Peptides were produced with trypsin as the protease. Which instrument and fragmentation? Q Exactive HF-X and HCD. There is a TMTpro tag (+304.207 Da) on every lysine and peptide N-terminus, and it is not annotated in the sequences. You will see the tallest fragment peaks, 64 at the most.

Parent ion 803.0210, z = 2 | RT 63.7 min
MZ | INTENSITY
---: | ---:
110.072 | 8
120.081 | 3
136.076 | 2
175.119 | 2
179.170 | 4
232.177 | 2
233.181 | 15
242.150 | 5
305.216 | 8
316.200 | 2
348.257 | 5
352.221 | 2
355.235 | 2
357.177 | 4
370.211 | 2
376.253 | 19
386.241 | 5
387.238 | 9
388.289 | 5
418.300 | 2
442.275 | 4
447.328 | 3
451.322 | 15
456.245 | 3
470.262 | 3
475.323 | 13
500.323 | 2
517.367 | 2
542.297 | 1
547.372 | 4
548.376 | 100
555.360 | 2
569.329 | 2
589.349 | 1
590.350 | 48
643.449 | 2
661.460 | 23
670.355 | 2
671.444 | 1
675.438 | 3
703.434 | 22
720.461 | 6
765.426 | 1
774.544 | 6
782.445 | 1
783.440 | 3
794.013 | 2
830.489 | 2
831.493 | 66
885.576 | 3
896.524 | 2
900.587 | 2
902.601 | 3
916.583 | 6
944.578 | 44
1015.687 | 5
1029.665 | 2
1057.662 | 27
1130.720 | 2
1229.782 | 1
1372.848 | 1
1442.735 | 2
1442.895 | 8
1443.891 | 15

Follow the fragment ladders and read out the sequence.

A neutral mass of 1604.027 Da follows from the precursor at m/z 803.0210 with charge 2+.

Reading from the C-terminal end, the y series starts at water plus a proton (19.018):
y1 451.322: +432.304 = K(+304.21)
y2 548.376: +97.054 = P
y3 661.460: +113.084 = L/I
y4 774.544: +113.084 = L/I
y5 902.601: +128.057 = Q
y6 1015.687: +113.086 = L/I
y7 1130.720: +115.033 = D
y8 1229.782: +99.062 = V
From the end of the y ladder to the whole peptide (MH+): 375.25 = A with the terminal +304.21

b ladder from the N-terminus, baseline proton = 1.007:
b1 376.253: +375.246 = A with the terminal +304.21
b2 475.323: +99.070 = V
b3 590.350: +115.027 = D
b4 703.434: +113.084 = L/I
b5 831.493: +128.059 = Q
b6 944.578: +113.085 = L/I
b7 1057.662: +113.084 = L/I
Subtract the last b ion from the whole peptide (MH+, less water): 529.36 = a gap that may be K(+304.21) + P (this step gives no order)

The sequence assigned to this spectrum is AVDLQILPK, and its computed mass is 1604.016 Da. Caveat: nothing in these steps tells L from I.

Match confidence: 0.99
Peak identities:
int(LQ) 242.15
intact tag 305.22
a1 348.26
int(LQI) 355.24
int(DLQ) 357.18
b1 376.25
a2 447.33
y1 451.32
int(VDLQ) 456.25
int(DLQI) 470.26
b2 475.32
y2 548.38
b3 590.35
y3-H2O 643.45
y3 661.46
a4 675.44
b4 703.43
y4 774.54
precursor-H2O++ 794.01
b5 831.49
y5-NH3 885.58
y5 902.60
a6 916.58
b6 944.58
y6 1015.69
a7 1029.67
b7 1057.66
y7 1130.72
y8 1229.78